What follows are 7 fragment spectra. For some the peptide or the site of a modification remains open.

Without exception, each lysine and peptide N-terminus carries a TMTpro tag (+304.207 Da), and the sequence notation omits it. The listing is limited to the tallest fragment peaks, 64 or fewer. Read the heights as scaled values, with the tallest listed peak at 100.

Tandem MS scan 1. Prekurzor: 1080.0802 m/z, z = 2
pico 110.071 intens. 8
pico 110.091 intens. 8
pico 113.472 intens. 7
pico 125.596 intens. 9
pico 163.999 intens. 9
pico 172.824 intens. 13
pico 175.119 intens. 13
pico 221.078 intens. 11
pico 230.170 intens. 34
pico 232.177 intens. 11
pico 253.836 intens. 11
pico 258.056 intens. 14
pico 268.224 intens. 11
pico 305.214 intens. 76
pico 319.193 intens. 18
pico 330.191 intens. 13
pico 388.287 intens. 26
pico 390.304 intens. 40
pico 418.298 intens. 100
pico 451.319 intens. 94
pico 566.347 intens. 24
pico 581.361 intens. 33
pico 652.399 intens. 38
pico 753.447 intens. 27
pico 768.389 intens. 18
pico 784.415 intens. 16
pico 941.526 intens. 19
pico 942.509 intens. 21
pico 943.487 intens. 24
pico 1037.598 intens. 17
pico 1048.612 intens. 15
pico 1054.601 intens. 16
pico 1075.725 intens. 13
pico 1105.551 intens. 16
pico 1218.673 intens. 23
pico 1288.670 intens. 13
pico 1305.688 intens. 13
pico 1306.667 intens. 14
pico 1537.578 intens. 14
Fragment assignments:
- y1, 451.319
- y2, 566.347
- y3, 784.415
- y6, 1105.551
- b1, 418.298
- b2, 581.361
- b3, 652.399
- b4, 753.447
- b6, 941.526
- b7, 1054.601
- a1, 390.304
- intact tag, 305.214
Best candidate: LYATTSLYSAW[Dioxidation]DK (high, 90%)
Chemical formula: C87[13C]14H153N17[15N]4O30; Share of listed intensity explained: 55%; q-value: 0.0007; Protein match: Methanethiol oxidase (Selenbp1, P17563); Organism: Mus musculus

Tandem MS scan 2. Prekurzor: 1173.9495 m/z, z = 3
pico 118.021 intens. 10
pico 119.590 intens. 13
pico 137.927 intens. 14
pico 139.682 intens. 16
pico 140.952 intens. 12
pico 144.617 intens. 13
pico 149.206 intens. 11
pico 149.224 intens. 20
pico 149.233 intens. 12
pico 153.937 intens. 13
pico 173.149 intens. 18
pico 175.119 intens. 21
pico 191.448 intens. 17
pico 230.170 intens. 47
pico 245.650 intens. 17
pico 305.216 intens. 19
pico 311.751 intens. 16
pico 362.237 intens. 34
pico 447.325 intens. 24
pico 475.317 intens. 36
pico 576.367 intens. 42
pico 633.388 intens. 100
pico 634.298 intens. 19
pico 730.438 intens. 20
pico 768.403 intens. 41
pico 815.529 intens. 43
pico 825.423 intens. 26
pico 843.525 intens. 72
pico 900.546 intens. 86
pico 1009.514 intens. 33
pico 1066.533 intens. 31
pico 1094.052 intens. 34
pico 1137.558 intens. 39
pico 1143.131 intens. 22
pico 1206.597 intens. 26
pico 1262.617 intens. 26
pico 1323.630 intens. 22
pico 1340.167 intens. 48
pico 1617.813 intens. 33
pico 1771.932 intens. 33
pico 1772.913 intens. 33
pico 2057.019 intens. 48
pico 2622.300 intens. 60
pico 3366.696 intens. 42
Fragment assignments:
- y1, 175.119
- y8, 768.403
- y9, 825.423
- y11, 1009.514
- y12, 1066.533
- y13, 1137.558
- y15, 1323.630
- b1, 362.237
- b2, 475.317
- b3, 576.367
- b4, 633.388
- b5, 730.438
- b6, 843.525
- b7, 900.546
- a2, 447.325
- a6, 815.529
- intact tag, 305.216
Best candidate: GLTGPIGPP[Oxidation]GP[Oxidation]AGAP[Oxidation]GDKGEAGPSGPP[Oxidation]GPTGAR (very low, 15%); else GLTGPIGP[Oxidation]P[Oxidation]GPAGAP[Oxidation]GDKGEAGPSGPP[Oxidation]GPTGAR (very low, 15%)
The doubt is over which residue is modified.

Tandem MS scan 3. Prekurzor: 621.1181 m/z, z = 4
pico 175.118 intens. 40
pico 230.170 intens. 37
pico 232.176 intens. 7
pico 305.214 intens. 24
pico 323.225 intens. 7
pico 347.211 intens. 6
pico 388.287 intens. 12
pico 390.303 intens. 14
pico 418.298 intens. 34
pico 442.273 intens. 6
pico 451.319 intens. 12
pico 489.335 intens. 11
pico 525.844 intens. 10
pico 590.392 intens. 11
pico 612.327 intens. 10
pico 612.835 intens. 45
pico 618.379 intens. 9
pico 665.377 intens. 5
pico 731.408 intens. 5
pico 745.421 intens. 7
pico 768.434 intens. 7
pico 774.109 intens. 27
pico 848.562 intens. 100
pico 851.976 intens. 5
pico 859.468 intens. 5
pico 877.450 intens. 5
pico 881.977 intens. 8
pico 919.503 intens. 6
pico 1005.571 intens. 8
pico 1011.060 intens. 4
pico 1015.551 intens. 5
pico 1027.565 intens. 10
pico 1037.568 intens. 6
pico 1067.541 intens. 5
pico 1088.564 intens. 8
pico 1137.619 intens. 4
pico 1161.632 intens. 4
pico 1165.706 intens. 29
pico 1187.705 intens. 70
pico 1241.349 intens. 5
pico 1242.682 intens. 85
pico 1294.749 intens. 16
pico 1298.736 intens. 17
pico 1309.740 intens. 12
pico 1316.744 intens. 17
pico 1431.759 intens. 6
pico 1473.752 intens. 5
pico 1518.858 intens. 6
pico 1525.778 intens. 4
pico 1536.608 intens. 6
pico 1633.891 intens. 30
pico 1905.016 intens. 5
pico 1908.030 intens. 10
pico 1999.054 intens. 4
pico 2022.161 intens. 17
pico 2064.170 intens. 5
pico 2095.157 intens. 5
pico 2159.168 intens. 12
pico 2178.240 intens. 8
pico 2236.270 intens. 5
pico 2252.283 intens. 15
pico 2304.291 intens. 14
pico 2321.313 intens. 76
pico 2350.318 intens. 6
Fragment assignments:
- y1, 175.118
- y4, 848.562
- y7, 1187.705
- y8, 1316.744
- y12, 2064.170
- b1, 418.298
- b2, 489.335
- b3, 618.379
- b4++, 525.844
- b5, 1165.706
- b6, 1294.749
- b8, 1518.858
- b9, 1633.891
- y8-H2O, 1298.736
- a1, 390.303
- intact tag, 305.214
Best candidate: IAEKDEE[Dehydrated]IDQLKR (low, 45%); else IAEKDEEID[Dehydrated]QLKR (low, 40%)
The doubt is over which residue is modified.

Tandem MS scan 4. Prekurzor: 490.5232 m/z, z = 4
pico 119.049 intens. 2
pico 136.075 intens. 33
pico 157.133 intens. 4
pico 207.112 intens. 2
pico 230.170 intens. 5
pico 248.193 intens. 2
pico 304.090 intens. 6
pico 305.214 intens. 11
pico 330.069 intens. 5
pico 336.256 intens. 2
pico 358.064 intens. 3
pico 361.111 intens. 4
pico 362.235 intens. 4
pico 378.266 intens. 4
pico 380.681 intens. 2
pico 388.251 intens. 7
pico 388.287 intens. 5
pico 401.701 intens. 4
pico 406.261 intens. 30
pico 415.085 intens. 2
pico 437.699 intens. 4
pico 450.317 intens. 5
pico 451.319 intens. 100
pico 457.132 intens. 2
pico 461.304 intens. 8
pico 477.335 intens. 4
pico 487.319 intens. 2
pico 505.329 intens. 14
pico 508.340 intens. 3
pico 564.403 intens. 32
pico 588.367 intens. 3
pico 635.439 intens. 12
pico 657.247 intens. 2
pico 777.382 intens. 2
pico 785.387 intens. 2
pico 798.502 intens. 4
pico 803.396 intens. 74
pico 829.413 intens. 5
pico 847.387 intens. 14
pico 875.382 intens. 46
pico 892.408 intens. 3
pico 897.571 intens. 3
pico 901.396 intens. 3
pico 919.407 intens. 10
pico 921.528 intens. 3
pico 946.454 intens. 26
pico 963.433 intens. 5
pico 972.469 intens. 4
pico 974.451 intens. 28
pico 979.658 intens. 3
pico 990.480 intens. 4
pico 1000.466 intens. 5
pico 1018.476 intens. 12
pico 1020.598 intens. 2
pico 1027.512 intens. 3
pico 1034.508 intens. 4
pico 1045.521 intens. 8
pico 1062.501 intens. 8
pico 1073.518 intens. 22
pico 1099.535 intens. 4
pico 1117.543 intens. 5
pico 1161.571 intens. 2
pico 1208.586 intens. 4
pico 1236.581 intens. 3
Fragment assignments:
- y1, 451.319
- y2, 564.403
- y3, 635.439
- y4, 798.502
- y5, 897.571
- b1, 406.261
- b2, 505.329
- b6, 963.433
- b7, 1062.501
- b8, 1161.571
- b2-H2O, 487.319
- b3-H2O, 588.367
- a1, 378.266
- a2, 477.335
- a7, 1034.508
- int. AM[Oxidation]D[Cation:Al], 358.064
- int. AM[Oxidation]D[Cation:Al]V, 457.132
- imm(Y), 136.075
- intact tag, 305.214
Best candidate: TVTAM[Oxidation]DVVYALK and an aluminium ion in place of three protons (+23.958 Da), position not fixed by the fragments (high, 90%)

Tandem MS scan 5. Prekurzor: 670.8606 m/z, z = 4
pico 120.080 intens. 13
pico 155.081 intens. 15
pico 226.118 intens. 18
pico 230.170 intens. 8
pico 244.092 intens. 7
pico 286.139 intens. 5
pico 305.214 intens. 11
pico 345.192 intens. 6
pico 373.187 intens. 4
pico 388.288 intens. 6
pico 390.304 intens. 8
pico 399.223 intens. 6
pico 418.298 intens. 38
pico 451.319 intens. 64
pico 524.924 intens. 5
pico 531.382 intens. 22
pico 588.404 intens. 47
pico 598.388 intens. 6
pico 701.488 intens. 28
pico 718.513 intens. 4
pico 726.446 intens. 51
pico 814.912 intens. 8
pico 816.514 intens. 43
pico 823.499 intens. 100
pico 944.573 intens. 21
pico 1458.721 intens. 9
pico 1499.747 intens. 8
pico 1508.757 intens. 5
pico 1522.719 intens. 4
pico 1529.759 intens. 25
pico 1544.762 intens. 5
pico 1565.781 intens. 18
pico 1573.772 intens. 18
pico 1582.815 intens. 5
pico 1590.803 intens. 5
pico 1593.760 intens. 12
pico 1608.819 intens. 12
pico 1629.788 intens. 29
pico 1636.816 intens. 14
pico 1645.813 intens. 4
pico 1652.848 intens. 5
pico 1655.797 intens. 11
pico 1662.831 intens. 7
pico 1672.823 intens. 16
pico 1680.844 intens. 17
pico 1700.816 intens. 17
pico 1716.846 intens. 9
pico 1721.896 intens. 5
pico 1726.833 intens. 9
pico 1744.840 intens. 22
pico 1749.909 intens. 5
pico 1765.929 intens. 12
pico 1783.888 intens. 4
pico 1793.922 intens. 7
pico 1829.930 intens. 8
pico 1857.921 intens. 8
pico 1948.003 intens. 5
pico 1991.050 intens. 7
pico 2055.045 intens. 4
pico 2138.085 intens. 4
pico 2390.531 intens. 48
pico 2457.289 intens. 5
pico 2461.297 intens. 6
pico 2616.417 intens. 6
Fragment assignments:
- y1, 451.319
- y2, 598.388
- y4, 726.446
- y5, 823.499
- b1, 418.298
- b2, 531.382
- b3, 588.404
- b4, 701.488
- b5, 816.514
- b6, 944.573
- b14, 1744.840
- b15, 1857.921
- b12-CH4SO, 1508.757
- b13-H2O, 1655.797
- b14-CH4SO, 1680.844
- b14-H2O, 1726.833
- b15-CH4SO, 1793.922
- b17-CH4SO, 1948.003
- a1, 390.304
- a14, 1716.846
- a15, 1829.930
- int. PG, 155.081
- int. PGA, 226.118
- int. DQ, 244.092
- int. GLD, 286.139
- int. PGAF, 373.187
- int. IGLD, 399.223
- imm(F), 120.080
- intact tag, 305.214
Best candidate: IIGLDQVAGM[Oxidation]SETALPGAFK, carrying a calcium ion in place of two protons (+37.947 Da) at an undetermined site (high, 90%)
Protein match: Myosin-9 (Myh9, Q8VDD5); Organism: Mus musculus

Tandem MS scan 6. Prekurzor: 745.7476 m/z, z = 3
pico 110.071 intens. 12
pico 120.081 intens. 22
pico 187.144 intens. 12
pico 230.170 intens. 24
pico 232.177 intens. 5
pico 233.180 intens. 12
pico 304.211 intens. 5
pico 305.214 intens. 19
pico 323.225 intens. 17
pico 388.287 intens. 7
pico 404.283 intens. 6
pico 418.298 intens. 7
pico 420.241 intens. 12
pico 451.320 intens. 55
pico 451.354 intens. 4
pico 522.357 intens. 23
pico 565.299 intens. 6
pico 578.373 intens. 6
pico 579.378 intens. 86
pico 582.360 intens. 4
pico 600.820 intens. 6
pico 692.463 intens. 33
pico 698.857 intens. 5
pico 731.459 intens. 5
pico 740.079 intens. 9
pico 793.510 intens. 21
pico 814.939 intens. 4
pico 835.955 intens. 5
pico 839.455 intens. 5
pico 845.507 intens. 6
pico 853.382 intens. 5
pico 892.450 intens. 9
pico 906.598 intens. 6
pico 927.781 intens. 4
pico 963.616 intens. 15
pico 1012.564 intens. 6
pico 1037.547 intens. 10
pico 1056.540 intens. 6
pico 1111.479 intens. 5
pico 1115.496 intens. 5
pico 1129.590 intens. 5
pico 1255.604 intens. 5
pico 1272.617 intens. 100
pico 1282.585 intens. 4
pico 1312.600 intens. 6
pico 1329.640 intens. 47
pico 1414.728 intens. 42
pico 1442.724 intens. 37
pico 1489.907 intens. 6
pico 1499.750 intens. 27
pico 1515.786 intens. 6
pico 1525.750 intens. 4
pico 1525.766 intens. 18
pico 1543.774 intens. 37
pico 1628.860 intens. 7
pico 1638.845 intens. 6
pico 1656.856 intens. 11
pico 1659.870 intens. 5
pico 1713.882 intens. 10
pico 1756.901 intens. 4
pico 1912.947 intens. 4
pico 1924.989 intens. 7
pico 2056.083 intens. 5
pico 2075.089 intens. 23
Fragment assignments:
- y1, 451.320
- y2, 522.357
- y3, 579.378
- y4, 692.463
- y5, 793.510
- y6, 906.598
- y7, 963.616
- b1, 420.241
- b6, 1056.540
- b8, 1272.617
- b9, 1329.640
- b10, 1442.724
- b11, 1543.774
- b12, 1656.856
- b13, 1713.882
- b5-NH3, 892.450
- b11-H2O, 1525.766
- b12-H2O, 1638.845
- a10, 1414.728
- a11, 1515.786
- a12, 1628.860
- imm(F), 120.081
- intact tag, 305.214
Best candidate: DREGFFTN[Deamidated]GLTLGAK (very high, 98%)
Chemical formula: C88[13C]14H161N21[15N]4O30; Share of listed intensity explained: 67%; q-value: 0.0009; Protein match: Profilin-2 (Pfn2, Q9JJV2); Organism: Mus musculus

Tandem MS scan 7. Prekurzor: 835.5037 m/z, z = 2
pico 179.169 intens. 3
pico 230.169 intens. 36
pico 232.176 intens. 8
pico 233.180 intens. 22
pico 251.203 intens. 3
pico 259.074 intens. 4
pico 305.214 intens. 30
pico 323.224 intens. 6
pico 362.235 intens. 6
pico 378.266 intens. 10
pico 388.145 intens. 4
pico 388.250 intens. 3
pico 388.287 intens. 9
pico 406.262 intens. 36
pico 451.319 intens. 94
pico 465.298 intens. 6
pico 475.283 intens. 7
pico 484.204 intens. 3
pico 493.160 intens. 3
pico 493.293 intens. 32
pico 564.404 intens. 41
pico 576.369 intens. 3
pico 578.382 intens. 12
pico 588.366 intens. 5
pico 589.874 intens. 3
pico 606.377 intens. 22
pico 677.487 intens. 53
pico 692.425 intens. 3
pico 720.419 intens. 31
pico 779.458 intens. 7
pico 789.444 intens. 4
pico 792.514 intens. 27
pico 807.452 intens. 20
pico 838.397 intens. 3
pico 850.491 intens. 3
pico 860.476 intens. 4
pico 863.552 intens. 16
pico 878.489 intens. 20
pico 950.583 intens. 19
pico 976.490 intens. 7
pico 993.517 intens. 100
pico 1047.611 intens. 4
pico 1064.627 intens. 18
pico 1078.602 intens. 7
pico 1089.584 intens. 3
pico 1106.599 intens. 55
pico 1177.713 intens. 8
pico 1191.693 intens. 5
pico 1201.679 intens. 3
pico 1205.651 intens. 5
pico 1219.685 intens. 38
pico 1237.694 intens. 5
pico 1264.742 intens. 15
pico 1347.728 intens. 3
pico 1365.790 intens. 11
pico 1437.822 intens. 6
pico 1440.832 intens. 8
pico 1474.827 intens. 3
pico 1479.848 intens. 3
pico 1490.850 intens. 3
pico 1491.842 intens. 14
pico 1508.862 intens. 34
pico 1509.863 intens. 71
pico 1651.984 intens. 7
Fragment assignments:
- y1, 451.319
- y2, 564.404
- y3, 677.487
- y4, 792.514
- y5, 863.552
- y6, 950.583
- y7, 1064.627
- y8, 1177.713
- y9, 1264.742
- b1, 406.262
- b2, 493.293
- b3, 606.377
- b4, 720.419
- b5, 807.452
- b6, 878.489
- b7, 993.517
- b8, 1106.599
- b9, 1219.685
- b2-H2O, 475.283
- b3-H2O, 588.366
- b5-H2O, 789.444
- b6-H2O, 860.476
- b7-NH3, 976.490
- b9-H2O, 1201.679
- a1, 378.266
- a2, 465.298
- a3, 578.382
- a4, 692.425
- a5, 779.458
- a6, 850.491
- a8, 1078.602
- a9, 1191.693
- int. NSAD, 388.145
- intact tag, 305.214
Best candidate: TSLNSADLLK (very high, 99%)
Chemical formula: C61[13C]14H130N14[15N]4O23; Share of listed intensity explained: 72%; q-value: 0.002; Protein match: Myosin-4 (Myh4, Q5SX39); Organism: Mus musculus

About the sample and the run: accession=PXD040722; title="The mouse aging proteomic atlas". Sample origin: Mus musculus. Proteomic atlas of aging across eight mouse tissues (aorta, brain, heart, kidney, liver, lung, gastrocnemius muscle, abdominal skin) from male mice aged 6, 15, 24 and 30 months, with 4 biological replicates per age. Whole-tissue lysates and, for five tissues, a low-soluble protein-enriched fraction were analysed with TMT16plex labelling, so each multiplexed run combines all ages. Peptides were produced with trypsin as the protease. Measured on Orbitrap Fusion Lumos.